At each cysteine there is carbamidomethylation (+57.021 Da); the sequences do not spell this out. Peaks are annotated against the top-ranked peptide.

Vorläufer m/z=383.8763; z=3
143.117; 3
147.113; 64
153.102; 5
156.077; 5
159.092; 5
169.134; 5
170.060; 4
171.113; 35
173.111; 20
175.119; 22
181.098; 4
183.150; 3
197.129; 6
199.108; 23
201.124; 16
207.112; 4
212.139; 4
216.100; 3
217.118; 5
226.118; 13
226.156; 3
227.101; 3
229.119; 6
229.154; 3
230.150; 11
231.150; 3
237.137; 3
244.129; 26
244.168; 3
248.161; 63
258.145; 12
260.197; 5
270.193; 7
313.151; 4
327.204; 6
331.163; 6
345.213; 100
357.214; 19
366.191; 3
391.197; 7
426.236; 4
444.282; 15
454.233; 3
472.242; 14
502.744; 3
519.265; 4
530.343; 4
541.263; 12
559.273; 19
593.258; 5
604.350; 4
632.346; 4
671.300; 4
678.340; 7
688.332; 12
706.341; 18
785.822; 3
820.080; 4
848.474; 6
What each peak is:
147.113,y1
169.134,internal-VP-CO
171.113,internal-PT-CO
173.111,y3²⁺
181.098,internal-PT-H2O
197.129,internal-VP
199.108,internal-PT
201.124,internal-DI-CO
226.118,b2-H2O
227.101,b2-NH3
229.119,internal-DI
230.150,y2-H2O
244.129,b2
248.161,y2
327.204,y3-H2O
345.213,y3
357.214,b3
444.282,y4
454.233,b4-H2O
472.242,b4
541.263,b5-H2O
559.273,b5
688.332,b6-H2O
706.341,b6
Best match: KDIDSFVPTK
Certainty: 99%
Molecular formula: C52H84N12O17
Theoretical neutral mass: 1148.6077 Da
Mass error: -0.6 ppm
Matched intensity: 75%
Bond coverage: 8 of 9
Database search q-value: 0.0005
Observed mass: 1148.607 Da
Residues the ladder does not order: K1-D2

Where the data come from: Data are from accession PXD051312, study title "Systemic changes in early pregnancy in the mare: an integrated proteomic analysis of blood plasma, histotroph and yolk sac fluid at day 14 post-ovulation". This sample is of Equus caballus origin. The protease here was trypsin. Fragmentation by HCD.